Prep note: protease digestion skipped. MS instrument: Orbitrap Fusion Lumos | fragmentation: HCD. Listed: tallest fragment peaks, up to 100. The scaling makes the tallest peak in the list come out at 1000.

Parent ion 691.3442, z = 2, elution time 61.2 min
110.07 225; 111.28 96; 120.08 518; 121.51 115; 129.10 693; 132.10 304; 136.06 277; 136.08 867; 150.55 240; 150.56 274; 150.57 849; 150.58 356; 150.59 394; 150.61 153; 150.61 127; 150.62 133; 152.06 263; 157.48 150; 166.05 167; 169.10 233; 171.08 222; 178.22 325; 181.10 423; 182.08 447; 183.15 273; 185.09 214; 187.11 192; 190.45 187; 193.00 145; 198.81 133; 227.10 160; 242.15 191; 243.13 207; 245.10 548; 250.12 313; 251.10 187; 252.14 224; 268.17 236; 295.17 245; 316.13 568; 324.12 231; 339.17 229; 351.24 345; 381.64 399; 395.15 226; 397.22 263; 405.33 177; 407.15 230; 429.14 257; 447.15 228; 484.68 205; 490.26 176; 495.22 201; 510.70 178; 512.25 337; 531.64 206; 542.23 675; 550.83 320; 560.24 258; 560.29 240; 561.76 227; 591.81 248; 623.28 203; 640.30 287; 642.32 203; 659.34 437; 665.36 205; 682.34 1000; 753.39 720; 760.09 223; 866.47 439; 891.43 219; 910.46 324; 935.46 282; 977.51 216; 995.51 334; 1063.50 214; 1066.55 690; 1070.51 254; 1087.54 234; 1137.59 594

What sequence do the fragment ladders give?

Neutral precursor mass: 1380.674 Da, from m/z 691.3442 at charge 2+.

The y-ion series, read from the C-terminus, with a start of 19.018 (water plus a proton):
y1 132.10: +113.08 = L/I
y3 397.22: +265.12 = a gap that could be H + Q
y4 512.25: +115.03 = D
y5 640.30: +128.05 = Q
y6 753.39: +113.09 = L/I
y7 866.47: +113.08 = L/I
y8 995.51: +129.04 = E
y9 1066.55: +71.04 = A
y10 1137.59: +71.04 = A
Step from the final y ion to the whole peptide (MH+): 244.09 = a gap that could be M(+15.99) + P

b ladder as read from the N-terminus, with a proton (1.007) as the base:
b2 245.10: +244.09 = a gap that could be M(+15.99) + P
b3 316.13: +71.03 = A

Sequence with mass gaps: [gap 244.09]AAELLQD[gap 265.12]L. L stands for leucine or isoleucine, which have the same mass.

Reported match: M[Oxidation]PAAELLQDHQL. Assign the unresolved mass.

M[Oxidation]P weighs 244.088, for the gap of 244.09.
HQ weighs 265.117, for the gap of 265.12.
Its calculated mass is 1380.671 Da, and the precursor gives 1380.674.

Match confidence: 99%
Fragment annotation: 110.07 is Imm-H; 132.10 is y(1); 181.10 is b(2)-CH4SO; 242.15 is y(2)-H2O; 243.13 is y(2)-NH3; 245.10 is b(2); 252.14 is b(3)-CH4SO; 316.13 is b(3); 397.22 is y(3); 495.22 is y(4)-NH3; 512.25 is y(4); 560.29 is y(10)-H2O++; 561.76 is b(10)++; 623.28 is y(5)-NH3; 640.30 is y(5); 659.34 is prec-CH4SO++; 682.34 is prec-H2O++; 753.39 is y(6); 866.47 is y(7); 977.51 is y(8)-H2O; 995.51 is y(8); 1066.55 is y(9); 1137.59 is y(10)